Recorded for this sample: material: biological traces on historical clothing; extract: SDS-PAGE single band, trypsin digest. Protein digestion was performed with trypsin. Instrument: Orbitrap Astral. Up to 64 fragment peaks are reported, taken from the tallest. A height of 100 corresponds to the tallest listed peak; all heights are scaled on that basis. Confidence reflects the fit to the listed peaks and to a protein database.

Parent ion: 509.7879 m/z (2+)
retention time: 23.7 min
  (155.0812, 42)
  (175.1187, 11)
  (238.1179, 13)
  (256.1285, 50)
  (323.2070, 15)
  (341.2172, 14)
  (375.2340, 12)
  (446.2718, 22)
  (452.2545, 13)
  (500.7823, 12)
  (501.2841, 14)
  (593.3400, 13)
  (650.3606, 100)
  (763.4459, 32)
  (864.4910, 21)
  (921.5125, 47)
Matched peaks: 175.1187: y1 +R, 375.2340: y3 +TV, 446.2718: y4 +A, 593.3400: y5 +F, 650.3606: y6 +G, 763.4459: y7 +I, 864.4910: y8 +T, 921.5125: y9 +G, 155.0812: b2 +PG, 256.1285: b3 +T, 452.2545: y9-18^2+, 238.1179: b3-18, 500.7823: prec-18^2+, 501.2841: prec-18^2+ 13C
Matches:
- PGTIGFATVR (99%)
Mods: none
Monoisotopic mass: 1017.5607 Da
Mass error: +0.5 ppm
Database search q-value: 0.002
Order not shown by the fragments: T8-V9